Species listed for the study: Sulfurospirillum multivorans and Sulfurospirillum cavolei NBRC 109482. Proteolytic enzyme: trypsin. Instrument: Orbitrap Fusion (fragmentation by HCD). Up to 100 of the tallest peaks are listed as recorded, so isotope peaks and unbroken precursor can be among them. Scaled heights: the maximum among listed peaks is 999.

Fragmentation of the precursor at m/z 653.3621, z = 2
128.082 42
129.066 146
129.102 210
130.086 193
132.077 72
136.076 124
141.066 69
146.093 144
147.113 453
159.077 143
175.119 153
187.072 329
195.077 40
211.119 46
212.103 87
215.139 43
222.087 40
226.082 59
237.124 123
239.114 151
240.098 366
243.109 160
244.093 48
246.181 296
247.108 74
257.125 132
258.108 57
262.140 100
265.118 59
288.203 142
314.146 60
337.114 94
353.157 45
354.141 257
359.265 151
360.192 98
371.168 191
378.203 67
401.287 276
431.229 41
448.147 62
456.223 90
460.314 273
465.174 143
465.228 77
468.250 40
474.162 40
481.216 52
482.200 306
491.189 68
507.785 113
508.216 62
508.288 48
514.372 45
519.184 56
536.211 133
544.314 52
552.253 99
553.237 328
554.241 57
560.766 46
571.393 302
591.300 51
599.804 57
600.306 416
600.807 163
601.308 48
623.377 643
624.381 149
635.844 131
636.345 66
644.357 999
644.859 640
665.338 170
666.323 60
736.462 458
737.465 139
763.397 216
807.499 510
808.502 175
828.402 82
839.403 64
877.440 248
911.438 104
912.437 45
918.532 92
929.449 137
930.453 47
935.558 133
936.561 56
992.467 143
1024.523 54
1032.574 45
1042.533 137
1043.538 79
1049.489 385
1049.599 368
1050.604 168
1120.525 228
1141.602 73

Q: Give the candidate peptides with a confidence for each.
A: QQNQAIYTLVK, 99%

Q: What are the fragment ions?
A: 147.113 (y1+), 246.181 (y2+), 359.265 (y3+), 460.314 (y4+), 623.377 (y5+), 736.462 (y6+), 807.499 (y7+), 935.558 (y8+), 1049.599 (y9+), 257.125 (b2+), 371.168 (b3+), 129.102 (y1-H2O+), 130.086 (y1-NH3+), 918.532 (y8-NH3+), 1032.574 (y9-NH3+), 239.114 (b2-H2O+), 240.098 (b2-NH3+), 353.157 (b3-H2O+), 354.141 (b3-NH3+), 481.216 (b4-H2O+), 482.200 (b4-NH3+), 552.253 (b5-H2O+), 553.237 (b5-NH3+), 665.338 (b6-H2O+), 666.323 (b6-NH3+), 828.402 (b7-H2O+), 929.449 (b8-H2O+), 1042.533 (b9-H2O+), 1141.602 (b10-H2O+), 644.357 (prec-H2O++), 215.139 (int(TL)), 237.124 (int(YT-CO)), 243.109 (int(QN)), 247.108 (int(YT-H2O)), 265.118 (int(YT)), 314.146 (int(NQA)), 360.192 (int(IYT-H2O)), 378.203 (int(IYT)), 136.076 (immonium Y), 554.241 (b5-NH3+ M+1), 624.381 (y5+ M+1), 644.859 (prec-H2O++ M+1), 737.465 (y6+ M+1), 808.502 (y7+ M+1), 930.453 (b8-H2O+ M+1), 936.561 (y8+ M+1), 1043.538 (b9-H2O+ M+1), 1050.604 (y9+ M+1)

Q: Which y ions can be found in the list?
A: y1, y2, y3, y4, y5, y6, y7, y8 and y9.

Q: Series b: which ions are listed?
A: b2 and b3.

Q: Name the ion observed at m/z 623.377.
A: Peak m/z 623.377 -> y5+: the last 5 residues (YTLVK), charge 1+.